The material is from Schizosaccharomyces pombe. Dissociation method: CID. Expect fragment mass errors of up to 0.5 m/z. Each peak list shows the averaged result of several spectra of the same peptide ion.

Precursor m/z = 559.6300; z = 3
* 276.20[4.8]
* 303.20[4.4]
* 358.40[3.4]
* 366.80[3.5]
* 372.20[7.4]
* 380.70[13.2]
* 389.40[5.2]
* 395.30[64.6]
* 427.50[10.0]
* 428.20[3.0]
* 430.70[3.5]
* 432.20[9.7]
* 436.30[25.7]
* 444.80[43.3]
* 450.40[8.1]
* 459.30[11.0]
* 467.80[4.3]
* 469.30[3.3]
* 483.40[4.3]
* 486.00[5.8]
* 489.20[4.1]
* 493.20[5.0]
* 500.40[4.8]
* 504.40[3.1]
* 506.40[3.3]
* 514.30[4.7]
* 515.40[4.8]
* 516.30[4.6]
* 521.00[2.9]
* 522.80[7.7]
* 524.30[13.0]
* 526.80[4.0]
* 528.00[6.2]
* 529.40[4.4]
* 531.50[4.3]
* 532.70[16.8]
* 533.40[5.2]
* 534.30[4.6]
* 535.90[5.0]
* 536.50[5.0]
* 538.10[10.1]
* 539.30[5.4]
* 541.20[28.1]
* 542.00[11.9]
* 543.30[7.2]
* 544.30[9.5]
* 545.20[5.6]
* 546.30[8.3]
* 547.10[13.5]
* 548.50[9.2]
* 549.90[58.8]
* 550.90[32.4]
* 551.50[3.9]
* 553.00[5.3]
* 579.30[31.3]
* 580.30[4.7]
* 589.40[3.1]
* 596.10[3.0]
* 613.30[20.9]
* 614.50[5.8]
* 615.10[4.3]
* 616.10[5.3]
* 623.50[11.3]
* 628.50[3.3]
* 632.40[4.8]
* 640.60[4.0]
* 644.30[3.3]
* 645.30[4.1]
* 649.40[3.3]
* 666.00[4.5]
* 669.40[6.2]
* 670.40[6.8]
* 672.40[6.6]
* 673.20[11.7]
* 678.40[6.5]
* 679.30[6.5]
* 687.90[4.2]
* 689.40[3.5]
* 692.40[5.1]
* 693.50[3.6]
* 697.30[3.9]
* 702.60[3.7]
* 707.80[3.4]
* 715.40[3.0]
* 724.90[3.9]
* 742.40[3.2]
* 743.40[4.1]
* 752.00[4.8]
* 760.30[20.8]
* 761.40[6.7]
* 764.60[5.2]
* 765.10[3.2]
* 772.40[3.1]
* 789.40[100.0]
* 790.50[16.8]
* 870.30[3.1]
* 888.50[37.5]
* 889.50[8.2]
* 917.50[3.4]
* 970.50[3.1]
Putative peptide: KQNELFQPLFEQR
Est. probability: 0.99
Close rivals: none
PTMs: none
Molecular formula: C76H117N21O22
Matched intensity: 50%
Cleavages seen: 7 of 12
Protein match: Putative nucleosome assembly protein C36B7.08c (SPBC36B7.08c, Q9HGN2)
Residues: 27-39
Organism: Schizosaccharomyces pombe
What each peak is: 303.20 y2, 432.20 y3, 579.30 y4, 692.40 y5, 789.40 y6, 395.30 y6^2+, 917.50 y7, 459.30 y7^2+, 532.70 y8^2+, 613.30 b5, 760.30 b6, 380.70 b6^2+, 888.50 b7, 444.80 b7^2+, 549.90 b9^2+, 623.50 b10^2+, 450.40 y7-18^2+, 761.40 b6 isotope, 790.50 y6 isotope, 889.50 b7 isotope